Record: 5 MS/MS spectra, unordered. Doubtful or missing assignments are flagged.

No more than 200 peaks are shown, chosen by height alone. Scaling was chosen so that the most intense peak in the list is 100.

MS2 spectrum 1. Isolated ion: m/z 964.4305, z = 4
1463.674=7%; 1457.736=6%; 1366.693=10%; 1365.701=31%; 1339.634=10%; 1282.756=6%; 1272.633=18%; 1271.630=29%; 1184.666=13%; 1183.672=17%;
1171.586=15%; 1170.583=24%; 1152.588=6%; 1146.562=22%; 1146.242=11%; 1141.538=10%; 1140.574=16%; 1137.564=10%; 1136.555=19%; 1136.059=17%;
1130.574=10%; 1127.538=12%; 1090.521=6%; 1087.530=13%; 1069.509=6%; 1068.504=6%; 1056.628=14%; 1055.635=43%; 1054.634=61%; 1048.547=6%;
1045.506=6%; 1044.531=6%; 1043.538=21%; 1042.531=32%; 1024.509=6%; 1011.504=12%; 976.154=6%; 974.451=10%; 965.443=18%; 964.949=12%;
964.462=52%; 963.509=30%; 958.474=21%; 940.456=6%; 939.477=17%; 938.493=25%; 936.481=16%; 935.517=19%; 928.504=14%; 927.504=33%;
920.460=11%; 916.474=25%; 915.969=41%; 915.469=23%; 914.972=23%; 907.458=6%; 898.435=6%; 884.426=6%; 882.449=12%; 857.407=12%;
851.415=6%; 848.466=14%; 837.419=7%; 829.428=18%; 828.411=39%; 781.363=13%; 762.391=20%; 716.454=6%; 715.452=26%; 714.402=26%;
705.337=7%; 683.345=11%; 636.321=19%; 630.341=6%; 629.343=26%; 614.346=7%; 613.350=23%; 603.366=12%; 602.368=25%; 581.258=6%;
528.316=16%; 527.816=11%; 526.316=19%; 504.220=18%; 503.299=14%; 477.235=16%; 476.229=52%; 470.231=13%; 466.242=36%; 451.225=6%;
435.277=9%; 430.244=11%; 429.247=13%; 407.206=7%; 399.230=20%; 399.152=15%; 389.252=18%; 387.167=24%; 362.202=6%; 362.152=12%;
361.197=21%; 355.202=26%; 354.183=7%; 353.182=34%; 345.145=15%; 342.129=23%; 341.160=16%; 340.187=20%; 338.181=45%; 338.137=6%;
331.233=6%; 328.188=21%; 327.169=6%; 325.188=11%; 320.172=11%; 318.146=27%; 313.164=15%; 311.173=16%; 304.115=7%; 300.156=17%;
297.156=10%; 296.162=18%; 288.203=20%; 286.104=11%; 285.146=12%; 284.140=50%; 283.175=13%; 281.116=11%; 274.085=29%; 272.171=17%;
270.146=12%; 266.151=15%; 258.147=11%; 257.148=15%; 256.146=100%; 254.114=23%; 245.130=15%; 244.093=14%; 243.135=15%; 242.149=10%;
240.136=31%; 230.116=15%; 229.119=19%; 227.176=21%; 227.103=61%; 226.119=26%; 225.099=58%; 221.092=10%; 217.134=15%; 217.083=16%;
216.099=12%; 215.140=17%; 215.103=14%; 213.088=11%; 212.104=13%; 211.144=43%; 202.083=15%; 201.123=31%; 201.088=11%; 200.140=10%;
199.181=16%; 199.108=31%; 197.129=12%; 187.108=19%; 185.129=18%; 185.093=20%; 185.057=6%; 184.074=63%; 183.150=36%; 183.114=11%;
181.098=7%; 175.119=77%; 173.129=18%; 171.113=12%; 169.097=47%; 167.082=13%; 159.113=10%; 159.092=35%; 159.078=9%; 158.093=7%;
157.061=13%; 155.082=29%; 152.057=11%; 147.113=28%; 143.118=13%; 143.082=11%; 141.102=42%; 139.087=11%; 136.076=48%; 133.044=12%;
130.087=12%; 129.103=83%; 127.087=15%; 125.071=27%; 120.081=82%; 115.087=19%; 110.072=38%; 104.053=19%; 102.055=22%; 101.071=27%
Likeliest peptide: YGPWPSS[Phospho]VPEKFGLESSS[Phospho]LGMSVTQDVNTSHTLR as its M+1 isotope (prob. 0.15) or YGPWPSS[Phospho]VPEKFGLES[Phospho]SSLGMSVTQDVNTSHTLR as its M+1 isotope (prob. 0.10) or YGPWPSS[Phospho]VPEKFGLESS[Phospho]SLGMSVTQDVNTSHTLR as its M+1 isotope (prob. 0.10) or YGPWPS[Phospho]SVPEKFGLESSS[Phospho]LGMSVTQDVNTSHTLR as its M+1 isotope (prob. 0.10)
Fragment ions, assuming the first: Q immonium (101.071) | E immonium (102.055) | M immonium (104.053) | H immonium (110.072) | F immonium (120.081) | Y immonium (136.076) | y1-NH3+ (158.093) | W immonium (159.092) | y1+ (175.119) | b2+ (221.092) | ESS-H2O internal (286.104) | y2+ (288.203) | GLE internal (300.156) | ESS internal (304.115) | b3+ (318.146) | GPW internal (341.160) | y3+ (389.252) | a4+ (476.229) | a4+ M+1 (477.235) | b4+ (504.220) | y4+ (526.316) | y5+ (613.350) | y11++ (636.321) | y6+ (714.402) | y21+++ (781.363) | y8+ (927.504) | y8+ M+1 (928.504) | y9-H2O+ (1024.509) | y9+ (1042.531) | y9+ M+1 (1043.538) | y10-H2O+ (1152.588) | y10+ (1170.583) | y10+ M+1 (1171.586) | y11+ (1271.630) | y11+ M+1 (1272.633) | y13+ (1457.736)

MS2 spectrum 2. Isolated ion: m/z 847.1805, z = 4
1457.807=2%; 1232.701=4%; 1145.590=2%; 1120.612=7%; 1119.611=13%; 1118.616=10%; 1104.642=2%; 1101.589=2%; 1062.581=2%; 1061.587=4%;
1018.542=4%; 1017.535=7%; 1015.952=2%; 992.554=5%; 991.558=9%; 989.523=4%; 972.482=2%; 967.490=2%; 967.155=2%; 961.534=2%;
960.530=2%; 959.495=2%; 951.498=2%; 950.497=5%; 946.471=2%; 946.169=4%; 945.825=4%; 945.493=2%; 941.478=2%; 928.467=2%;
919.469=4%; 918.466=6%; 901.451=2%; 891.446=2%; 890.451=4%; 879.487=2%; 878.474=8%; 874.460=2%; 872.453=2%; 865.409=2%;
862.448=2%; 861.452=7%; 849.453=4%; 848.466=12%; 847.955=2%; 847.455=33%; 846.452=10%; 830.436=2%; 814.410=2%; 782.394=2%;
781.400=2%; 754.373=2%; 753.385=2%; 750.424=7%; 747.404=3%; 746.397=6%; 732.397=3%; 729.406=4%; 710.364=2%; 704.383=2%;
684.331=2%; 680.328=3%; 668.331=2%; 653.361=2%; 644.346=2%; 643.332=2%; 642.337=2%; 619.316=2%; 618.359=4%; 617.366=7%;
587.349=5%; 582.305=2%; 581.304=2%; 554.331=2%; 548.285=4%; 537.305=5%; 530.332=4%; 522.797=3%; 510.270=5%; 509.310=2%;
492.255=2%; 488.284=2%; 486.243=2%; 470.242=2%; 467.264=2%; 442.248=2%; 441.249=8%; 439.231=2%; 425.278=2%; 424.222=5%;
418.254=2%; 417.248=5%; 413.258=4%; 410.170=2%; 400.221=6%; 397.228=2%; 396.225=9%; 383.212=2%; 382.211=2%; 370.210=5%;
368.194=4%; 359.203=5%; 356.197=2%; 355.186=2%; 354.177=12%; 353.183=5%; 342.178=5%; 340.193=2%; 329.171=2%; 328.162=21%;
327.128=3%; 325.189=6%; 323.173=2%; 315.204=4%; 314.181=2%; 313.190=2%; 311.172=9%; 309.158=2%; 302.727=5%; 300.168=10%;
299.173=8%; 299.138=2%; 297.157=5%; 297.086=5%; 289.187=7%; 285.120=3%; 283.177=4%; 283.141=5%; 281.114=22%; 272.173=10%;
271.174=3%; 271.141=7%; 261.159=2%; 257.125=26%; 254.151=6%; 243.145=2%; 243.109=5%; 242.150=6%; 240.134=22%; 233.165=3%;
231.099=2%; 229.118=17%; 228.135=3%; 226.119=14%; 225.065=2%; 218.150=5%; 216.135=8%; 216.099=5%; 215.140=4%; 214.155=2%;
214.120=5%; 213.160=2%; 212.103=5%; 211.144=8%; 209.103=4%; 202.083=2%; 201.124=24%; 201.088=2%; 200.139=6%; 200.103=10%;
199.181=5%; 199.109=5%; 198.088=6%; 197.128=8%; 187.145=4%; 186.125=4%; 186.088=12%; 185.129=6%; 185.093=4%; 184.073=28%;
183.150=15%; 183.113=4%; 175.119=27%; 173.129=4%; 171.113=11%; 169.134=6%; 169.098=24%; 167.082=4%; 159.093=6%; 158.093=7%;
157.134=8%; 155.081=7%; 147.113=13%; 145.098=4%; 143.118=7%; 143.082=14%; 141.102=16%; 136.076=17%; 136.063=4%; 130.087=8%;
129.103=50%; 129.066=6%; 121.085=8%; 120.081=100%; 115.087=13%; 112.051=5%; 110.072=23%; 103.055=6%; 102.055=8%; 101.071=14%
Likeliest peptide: RLYDALEGVQS[Phospho]ELGTSQPQQIIQYVEALR as its M+1 isotope (prob. 0.50) or RLYDALEGVQSELGTS[Phospho]QPQQIIQYVEALR as its M+1 isotope (prob. 0.25) or RLYDALEGVQSELGT[Phospho]SQPQQIIQYVEALR as its M+1 isotope (prob. 0.15)
Fragment ions, assuming the first: Q immonium (101.071) | E immonium (102.055) | Y immonium (136.076) | y1-NH3+ (158.093) | y1+ (175.119) | y2-NH3+ (271.174) | y4+ (488.284) | b4+ (548.285) | y5+ (587.349) | b5+ (619.316) | y12++ (729.406) | b6+ (732.397) | y6+ (750.424) | b7+ (861.452) | b7+ M+1 (862.448) | y7+ (878.474) | b8-NH3+ (901.451) | b8+ (918.466) | b8+ M+1 (919.469) | y8+ (991.558) | y8+ M+1 (992.554) | b9+ (1017.535) | b9+ M+1 (1018.542) | y9+ (1104.642) | b10+ (1145.590) | y10+ (1232.701) | y12+ (1457.807)

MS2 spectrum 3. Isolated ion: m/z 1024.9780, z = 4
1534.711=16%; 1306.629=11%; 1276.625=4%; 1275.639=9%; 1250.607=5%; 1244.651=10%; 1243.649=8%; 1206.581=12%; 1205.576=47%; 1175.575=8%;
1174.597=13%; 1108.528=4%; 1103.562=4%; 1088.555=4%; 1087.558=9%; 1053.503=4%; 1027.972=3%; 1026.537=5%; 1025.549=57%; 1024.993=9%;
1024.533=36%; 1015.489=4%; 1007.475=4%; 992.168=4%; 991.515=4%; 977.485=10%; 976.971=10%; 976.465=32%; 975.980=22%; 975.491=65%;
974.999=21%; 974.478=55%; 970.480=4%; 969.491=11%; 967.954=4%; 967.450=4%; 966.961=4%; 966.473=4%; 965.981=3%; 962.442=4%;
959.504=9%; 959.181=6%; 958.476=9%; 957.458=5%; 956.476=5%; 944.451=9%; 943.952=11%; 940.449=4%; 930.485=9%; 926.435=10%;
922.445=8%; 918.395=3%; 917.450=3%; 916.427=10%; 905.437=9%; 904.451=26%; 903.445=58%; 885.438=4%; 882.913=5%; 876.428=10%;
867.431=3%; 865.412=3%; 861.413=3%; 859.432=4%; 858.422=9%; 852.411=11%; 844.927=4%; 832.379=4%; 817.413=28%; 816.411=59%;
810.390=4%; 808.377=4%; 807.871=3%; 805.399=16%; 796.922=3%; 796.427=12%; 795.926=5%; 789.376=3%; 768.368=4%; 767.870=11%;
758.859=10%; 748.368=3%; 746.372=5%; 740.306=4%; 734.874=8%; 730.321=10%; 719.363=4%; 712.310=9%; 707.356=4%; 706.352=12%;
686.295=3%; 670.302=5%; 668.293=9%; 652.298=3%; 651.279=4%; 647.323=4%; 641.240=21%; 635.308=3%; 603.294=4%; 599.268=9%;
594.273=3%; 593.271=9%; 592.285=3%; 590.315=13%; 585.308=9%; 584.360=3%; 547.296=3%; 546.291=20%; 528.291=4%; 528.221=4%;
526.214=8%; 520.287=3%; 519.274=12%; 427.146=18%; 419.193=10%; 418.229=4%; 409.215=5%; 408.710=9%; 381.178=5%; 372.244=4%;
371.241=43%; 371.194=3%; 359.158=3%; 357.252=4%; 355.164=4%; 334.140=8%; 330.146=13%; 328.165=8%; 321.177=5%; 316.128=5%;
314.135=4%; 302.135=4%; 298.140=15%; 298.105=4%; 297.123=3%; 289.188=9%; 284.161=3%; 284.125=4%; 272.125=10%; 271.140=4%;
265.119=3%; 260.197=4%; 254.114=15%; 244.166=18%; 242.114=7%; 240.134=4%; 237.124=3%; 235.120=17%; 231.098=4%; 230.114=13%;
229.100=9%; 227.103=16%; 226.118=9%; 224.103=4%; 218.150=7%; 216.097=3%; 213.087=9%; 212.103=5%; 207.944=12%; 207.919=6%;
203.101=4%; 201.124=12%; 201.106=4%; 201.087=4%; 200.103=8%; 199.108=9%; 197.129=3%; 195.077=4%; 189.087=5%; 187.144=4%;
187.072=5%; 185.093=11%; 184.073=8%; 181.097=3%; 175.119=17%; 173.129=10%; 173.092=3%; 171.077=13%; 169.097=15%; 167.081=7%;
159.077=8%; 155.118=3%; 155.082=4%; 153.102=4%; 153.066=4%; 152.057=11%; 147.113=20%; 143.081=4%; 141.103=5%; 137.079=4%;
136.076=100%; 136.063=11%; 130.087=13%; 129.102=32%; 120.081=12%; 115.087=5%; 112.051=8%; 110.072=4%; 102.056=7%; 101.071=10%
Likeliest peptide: TLRPGS[Phospho]KTSIS[Phospho]SGSIAQASTYSGSTAYTSIASPEATEAAK as its M+2 isotope (prob. 0.10) or TLRPGSKTSISSGS[Phospho]IAQAS[Phospho]TYSGSTAYTSIASPEATEAAK as its M+2 isotope (prob. 0.10) or TLRPGS[Phospho]KTSISSGS[Phospho]IAQASTYSGSTAYTSIASPEATEAAK as its M+2 isotope (prob. 0.10) or TLRPGS[Phospho]KTS[Phospho]ISSGSIAQASTYSGSTAYTSIASPEATEAAK as its M+2 isotope (prob. 0.05)
Fragment ions, assuming the first: Q immonium (101.071) | E immonium (102.056) | y1-H2O+ (129.102) | y1-NH3+ (130.087) | Y immonium (136.076) | Y immonium M+1 (137.079) | y1+ (147.113) | a2+ (187.144) | b2-H2O+ (197.129) | y2-NH3+ (201.124) | y2+ (218.150) | EAA-H2O internal (254.114) | AQA internal (271.140) | EAA internal (272.125) | EAT-H2O internal (284.125) | y3+ (289.188) | PEA internal (298.140) | EAT internal (302.135) | SPE internal (314.135) | b3+ (371.241) | b3+ M+1 (372.244) | y8++ (408.710) | y8++ M+1 (409.215) | y4+ (418.229) | y5+ (519.274) | y6+ (590.315) | PEATEA internal (599.268) | y7+ (719.363) | y15-H2O++ (746.372) | b15-H2O++ (807.871) | b15-H2O++ M+1 (808.377) | y8+ (816.411) | y8+ M+1 (817.413) | b17-H3PO4++ (867.431) | y9-H2O+ (885.438) | y9+ (903.445) | y9+ M+1 (904.451) | b17++ (916.427) | y10-H2O+ (956.476) | y10-NH3+ (957.458) | y10+ (974.478) | y21++ (1053.503) | y11+ (1087.558) | y11+ M+1 (1088.555) | b10-H2O+ (1103.562) | y12+ (1174.597) | y13+ (1275.639)

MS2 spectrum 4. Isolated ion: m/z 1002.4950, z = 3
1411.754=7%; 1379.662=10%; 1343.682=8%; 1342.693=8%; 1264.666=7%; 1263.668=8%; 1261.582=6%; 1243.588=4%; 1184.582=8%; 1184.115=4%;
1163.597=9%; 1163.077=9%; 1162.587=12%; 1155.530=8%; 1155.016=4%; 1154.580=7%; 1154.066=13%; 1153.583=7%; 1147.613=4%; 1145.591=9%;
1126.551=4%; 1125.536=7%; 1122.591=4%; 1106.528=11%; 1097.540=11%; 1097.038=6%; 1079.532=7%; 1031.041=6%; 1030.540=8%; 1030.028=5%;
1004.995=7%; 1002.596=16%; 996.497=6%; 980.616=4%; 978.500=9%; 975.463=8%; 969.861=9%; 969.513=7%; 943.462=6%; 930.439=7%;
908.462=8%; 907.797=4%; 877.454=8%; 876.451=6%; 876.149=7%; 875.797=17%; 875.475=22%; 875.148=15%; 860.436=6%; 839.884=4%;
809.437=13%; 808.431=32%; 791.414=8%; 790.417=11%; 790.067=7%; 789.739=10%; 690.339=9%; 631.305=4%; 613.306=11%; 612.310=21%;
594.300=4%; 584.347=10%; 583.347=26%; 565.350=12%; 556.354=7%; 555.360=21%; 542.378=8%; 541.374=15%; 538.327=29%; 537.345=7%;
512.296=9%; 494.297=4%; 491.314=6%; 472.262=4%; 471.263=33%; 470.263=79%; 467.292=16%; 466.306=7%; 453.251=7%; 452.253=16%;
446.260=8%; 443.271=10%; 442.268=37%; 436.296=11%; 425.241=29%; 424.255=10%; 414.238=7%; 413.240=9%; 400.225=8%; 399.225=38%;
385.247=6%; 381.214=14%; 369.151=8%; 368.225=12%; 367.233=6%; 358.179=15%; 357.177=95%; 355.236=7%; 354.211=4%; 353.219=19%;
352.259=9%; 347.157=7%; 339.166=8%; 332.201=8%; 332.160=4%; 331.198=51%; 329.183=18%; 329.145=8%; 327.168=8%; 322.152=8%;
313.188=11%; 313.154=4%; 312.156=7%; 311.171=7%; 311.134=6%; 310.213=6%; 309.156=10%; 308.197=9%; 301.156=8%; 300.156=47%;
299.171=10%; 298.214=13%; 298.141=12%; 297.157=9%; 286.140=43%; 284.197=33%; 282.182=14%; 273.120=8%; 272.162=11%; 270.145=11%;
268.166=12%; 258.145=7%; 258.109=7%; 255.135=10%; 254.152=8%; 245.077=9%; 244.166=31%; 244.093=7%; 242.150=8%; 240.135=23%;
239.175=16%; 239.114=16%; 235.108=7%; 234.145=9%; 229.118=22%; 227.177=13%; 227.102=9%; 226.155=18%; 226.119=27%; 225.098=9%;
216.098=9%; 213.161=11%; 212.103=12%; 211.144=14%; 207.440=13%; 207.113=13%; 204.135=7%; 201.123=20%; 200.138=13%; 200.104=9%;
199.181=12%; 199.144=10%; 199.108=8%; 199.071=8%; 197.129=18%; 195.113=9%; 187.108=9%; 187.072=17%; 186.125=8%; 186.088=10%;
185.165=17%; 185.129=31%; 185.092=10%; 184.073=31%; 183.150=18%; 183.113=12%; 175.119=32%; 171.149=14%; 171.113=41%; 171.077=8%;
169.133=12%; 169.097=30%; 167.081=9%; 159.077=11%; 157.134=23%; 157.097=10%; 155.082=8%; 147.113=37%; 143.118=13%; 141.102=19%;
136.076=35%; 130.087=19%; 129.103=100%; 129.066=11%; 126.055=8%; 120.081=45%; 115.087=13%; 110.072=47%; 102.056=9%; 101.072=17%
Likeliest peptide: LGLDAILGQSSTAVSNTDGKTS[Phospho]PVGSHSPK as its M+1 isotope (prob. 0.70) or LGLDAILGQSSTAVSNTDGKT[Phospho]SPVGSHSPK as its M+1 isotope (prob. 0.15)
Fragment ions, assuming the first: Q immonium (101.072) | H immonium (110.072) | y1-H2O+ (129.103) | y1-NH3+ (130.087) | a2+ (143.118) | y1+ (147.113) | y3-H2O++ (157.097) | b2+ (171.113) | y4-NH3++ (226.119) | y2-H2O+ (226.155) | AVS-H2O internal (240.135) | y2+ (244.166) | PVG internal (254.152) | AVS internal (258.145) | TAV internal (272.162) | GQS internal (273.120) | b3+ (284.197) | GLD internal (286.140) | AIL internal (298.214) | LGQ internal (299.171) | LDA internal (300.156) | LDA internal M+1 (301.156) | y3-H2O+ (313.188) | HSP internal (322.152) | y3+ (331.198) | y3+ M+1 (332.201) | SSTA internal (347.157) | AILG internal (355.236) | GLDA internal (357.177) | GLDA internal M+1 (358.179) | GSHS internal (369.151) | b4-H2O+ (381.214) | b4+ (399.225) | b4+ M+1 (400.225) | LDAI internal (413.240) | a5+ (442.268) | a5+ M+1 (443.271) | b5-H2O+ (452.253) | b5+ (470.263) | b5+ M+1 (471.263) | b5+ M+2 (472.262) | b6+ (583.347) | b6+ M+1 (584.347) | y6-H2O+ (594.300) | y6+ (612.310) | y12++ (631.305) | y8-H2O+ (790.417) | y8-H2O+ M+1 (791.414) | y8+ (808.431) | y8+ M+1 (809.437) | y16++ (839.884) | y9-H3PO4+ (877.454) | y10-H3PO4+ (978.500) | y23++ (1155.016) | y24-H3PO4++ (1162.587) | y12-H2O+ (1243.588)

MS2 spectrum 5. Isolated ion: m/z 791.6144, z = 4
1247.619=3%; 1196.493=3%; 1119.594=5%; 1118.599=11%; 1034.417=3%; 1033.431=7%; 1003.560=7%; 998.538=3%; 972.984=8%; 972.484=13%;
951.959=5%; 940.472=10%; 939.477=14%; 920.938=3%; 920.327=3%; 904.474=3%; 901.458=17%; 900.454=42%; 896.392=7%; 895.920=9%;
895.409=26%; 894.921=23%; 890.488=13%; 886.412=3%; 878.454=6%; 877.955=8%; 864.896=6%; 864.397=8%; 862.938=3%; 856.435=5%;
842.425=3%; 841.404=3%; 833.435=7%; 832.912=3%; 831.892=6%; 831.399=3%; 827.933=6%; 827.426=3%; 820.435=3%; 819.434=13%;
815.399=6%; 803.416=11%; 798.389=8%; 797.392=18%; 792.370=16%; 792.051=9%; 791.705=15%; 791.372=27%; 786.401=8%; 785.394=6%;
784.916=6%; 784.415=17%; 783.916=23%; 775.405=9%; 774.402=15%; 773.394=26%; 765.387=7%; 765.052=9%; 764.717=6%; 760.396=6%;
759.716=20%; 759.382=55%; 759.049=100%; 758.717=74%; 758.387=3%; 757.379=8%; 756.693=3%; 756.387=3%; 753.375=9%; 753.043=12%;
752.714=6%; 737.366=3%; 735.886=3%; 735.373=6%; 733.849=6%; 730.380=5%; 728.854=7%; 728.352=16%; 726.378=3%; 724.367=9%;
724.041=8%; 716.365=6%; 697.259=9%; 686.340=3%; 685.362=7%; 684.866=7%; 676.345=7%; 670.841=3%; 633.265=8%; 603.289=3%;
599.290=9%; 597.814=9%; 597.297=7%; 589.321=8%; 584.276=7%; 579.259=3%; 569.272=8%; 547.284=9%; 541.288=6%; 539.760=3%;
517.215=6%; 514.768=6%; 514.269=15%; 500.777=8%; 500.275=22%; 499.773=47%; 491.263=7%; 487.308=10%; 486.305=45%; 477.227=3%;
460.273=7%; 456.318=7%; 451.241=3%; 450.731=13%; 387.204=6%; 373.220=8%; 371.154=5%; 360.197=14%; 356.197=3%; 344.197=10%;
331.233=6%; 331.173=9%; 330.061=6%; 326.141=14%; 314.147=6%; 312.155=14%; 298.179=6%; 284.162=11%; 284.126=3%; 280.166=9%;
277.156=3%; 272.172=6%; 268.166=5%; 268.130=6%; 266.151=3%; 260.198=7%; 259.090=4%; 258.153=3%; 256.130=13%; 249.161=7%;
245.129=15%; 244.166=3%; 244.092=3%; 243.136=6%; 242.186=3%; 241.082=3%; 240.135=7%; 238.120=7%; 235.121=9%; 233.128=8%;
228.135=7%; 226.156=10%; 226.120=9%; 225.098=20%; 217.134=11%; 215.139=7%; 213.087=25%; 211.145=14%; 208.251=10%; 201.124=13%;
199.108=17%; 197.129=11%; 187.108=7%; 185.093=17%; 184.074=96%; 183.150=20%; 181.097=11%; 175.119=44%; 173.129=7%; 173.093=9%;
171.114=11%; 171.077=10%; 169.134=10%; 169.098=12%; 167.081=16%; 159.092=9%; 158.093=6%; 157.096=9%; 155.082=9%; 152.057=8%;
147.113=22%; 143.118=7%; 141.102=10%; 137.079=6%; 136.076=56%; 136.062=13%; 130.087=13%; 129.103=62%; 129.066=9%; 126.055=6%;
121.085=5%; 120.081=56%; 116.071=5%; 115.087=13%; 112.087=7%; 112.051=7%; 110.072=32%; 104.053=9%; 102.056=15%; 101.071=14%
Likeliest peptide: M[Oxidation]NGDHWYLYITSPTSSLT[Phospho]PPRTPTSSR as its M+2 isotope (prob. 0.20) or M[Oxidation]NGDHWYLYITSPTSS[Phospho]LTPPRTPTSSR as its M+2 isotope (prob. 0.15) or M[Oxidation]NGDHWYLYITSPTS[Phospho]SLTPPRTPTSSR as its M+2 isotope (prob. 0.15) or M[Oxidation]N[Deamidated]GDHWYLYITSPTS[Phospho]SLTPPRTPTSSR as its M+1 isotope (prob. 0.10)
Fragment ions, assuming the first: M immonium (104.053) | H immonium (110.072) | R-NH3 immonium (112.087) | Y immonium (136.076) | Y immonium M+1 (137.079) | y1-NH3+ (158.093) | W immonium (159.092) | y1+ (175.119) | y2-NH3+ (245.129) | y3-H2O+ (331.173) | y8++ (451.241) | y9-NH3++ (491.263) | y9++ (499.773) | y9++ M+1 (500.275) | y9++ M+2 (500.777) | b8++ (517.215) | y10-H3PO4++ (541.288) | y5+ (547.284) | y13-H3PO4++ (684.866) | y13-H3PO4++ M+1 (685.362) | y13++ (733.849) | y15-H3PO4++ (783.916) | y15-H3PO4++ M+1 (784.415) | y15-H3PO4++ M+2 (784.916) | y16-H3PO4++ (827.426) | y16-H3PO4++ M+1 (827.933) | y15++ (832.912) | y17-H3PO4++ (877.955) | y17-H3PO4++ M+1 (878.454) | b7+ (920.327) | y9+ (998.538) | b8+ (1033.431) | b9+ (1196.493)

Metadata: Sample source (organism): Neurospora crassa. Conditions of this sample: strain: FGSC 2489; genotype: wild type; medium: Vogel's salts, pre-grown on 2% sucrose; treatment: D-galacturonic acid + L-rhamnose; dose: 1 mM each; time: 2 minute; extract: IMAC phosphopeptide enrichment. The protein sample was treated with trypsin for digestion. Acquisition was done on Q Exactive.